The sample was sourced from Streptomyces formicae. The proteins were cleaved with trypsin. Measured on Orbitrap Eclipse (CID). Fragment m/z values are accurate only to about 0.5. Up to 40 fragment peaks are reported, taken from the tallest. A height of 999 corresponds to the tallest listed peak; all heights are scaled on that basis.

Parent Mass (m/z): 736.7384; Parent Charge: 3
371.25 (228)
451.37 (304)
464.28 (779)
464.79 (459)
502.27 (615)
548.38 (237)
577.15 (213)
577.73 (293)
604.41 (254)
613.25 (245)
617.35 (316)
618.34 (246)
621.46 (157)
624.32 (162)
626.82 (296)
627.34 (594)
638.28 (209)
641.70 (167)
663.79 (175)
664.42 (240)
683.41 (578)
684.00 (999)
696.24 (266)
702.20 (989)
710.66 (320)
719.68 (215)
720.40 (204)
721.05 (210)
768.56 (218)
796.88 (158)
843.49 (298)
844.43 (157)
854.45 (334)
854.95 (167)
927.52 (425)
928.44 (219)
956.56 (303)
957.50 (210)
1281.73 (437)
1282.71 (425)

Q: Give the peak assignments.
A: {"y4": 502.27, "y5": 617.35, "y7": 843.49, "y8": 956.56, "y11": 1281.73, "y11(2+)": 641.70, "b2": 604.41, "b3(2+)": 371.25, "b5": 927.52, "b5(2+)": 464.28, "b8(2+)": 626.82, "b9(2+)": 683.41, "b11(2+)": 796.88, "b12(2+)": 854.45, "y7+i": 844.43, "b5+i": 928.44, "y8+i": 957.50, "y11+i": 1282.71}

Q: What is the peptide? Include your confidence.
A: [TMTpro]-WIHADPEVLILDEPTR
Probability: 99%

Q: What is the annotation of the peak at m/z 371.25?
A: The ion b3(2+) gives the peak at m/z 371.25; it corresponds to the first 3 residues (WIH), charge 2+.

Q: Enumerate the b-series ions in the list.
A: b2, b3, b5, b8, b9, b11 and b12.

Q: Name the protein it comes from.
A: L-arabinose transport ATP-binding protein AraG (KY5_6803c, A0A291QJC8), residues 431 to 446.